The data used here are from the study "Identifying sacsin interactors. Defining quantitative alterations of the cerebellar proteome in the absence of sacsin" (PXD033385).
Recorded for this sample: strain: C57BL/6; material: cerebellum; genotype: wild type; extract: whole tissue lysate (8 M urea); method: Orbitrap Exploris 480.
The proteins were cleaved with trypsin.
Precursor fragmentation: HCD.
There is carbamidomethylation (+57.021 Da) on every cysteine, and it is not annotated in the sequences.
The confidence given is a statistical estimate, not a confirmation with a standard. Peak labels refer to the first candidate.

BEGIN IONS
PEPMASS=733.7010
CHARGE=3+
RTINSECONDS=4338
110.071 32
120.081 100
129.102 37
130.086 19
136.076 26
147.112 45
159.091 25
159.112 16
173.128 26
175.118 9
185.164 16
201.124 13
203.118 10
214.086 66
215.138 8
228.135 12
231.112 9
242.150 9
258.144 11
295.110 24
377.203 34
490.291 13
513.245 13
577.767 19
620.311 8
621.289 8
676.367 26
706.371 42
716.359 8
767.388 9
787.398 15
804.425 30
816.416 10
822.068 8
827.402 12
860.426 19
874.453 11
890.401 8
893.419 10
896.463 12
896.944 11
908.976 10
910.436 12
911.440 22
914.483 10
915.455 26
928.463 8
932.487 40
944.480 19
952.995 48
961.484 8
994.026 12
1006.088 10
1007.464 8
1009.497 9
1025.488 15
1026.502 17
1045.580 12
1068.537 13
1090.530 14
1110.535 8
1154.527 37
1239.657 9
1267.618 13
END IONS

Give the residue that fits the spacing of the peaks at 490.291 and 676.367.
The gap amounts to 186.076; the matching residue is tryptophan (W) at residue mass 186.079.

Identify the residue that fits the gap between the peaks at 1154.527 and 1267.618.
The interval measures 113.091 and matches leucine or isoleucine (L/I), residue mass 113.084.

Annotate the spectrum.
Imm-F 120.081 | y1-H2O 129.102 | y1-NH3 130.086 | y1 147.112 | Imm-W 159.091 | internal IT 215.138 | b2-CH4SO 231.112 | internal LQ 242.150 | y2-H2O 258.144 | b2 295.110 | y3 377.203 | y4 490.291 | b8^2+ 513.245 | b9^2+ 577.767 | y5 676.367 | y6-NH3 787.398 | y6 804.425 | b7-H2O 893.419 | y14^2+ 896.463 | b7 911.440 | y7-H2O 914.483 | y7-NH3 915.455 | y7 932.487 | y15-NH3^2+ 944.480 | y15^2+ 952.995 | b8-CH4SO 961.484 | b8-H2O 1007.464 | b8 1025.488 | y16^2+ 1026.502 | y8 1045.580 | b9-CH4SO 1090.530 | b9 1154.527 | b10 1267.618

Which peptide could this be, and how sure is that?
FM(ox)LFREANELQQWITEK, 99%